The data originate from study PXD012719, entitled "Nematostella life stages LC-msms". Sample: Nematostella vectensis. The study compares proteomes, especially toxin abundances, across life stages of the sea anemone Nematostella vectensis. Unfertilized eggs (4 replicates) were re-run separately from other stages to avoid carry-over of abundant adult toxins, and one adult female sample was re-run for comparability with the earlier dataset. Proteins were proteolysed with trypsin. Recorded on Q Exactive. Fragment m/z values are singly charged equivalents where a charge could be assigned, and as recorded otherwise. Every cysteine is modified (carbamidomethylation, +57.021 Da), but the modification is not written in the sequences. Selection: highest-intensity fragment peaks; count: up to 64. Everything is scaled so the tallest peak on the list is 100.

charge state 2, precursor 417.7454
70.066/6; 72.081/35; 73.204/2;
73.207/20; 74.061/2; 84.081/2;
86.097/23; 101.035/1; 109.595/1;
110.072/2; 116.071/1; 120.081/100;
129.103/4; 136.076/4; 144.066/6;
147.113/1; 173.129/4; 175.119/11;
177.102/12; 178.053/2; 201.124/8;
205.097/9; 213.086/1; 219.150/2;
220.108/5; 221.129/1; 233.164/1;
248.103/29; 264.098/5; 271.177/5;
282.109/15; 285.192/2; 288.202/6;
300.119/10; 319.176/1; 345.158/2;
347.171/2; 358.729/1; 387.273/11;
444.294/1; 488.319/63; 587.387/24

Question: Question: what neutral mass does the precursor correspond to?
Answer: It is 833.476 Da, since (m/z − 1.00728) × 2 gives that value.

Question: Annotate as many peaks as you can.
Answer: immonium V 72.081 | immonium T 74.061 | immonium L/I 86.097 | b1 101.035 | immonium F 120.081 | internal VT-CO 173.129 | y1 175.119 | internal VT 201.124 | a2 220.108 | b2 248.103 | y2-NH3 271.177 | y5-H2O++ 285.192 | y2 288.202 | a3 319.176 | b3 347.171 | y6-H2O++ 358.729 | y3 387.273 | y4 488.319 | y5 587.387

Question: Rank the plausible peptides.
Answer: {"(carb)-GFVTVLR": 0.85, "something unlisted": 0.15}

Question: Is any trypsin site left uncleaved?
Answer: No.

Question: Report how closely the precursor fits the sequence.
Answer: The calculated m/z is 417.7452, so the error is +0.4 ppm.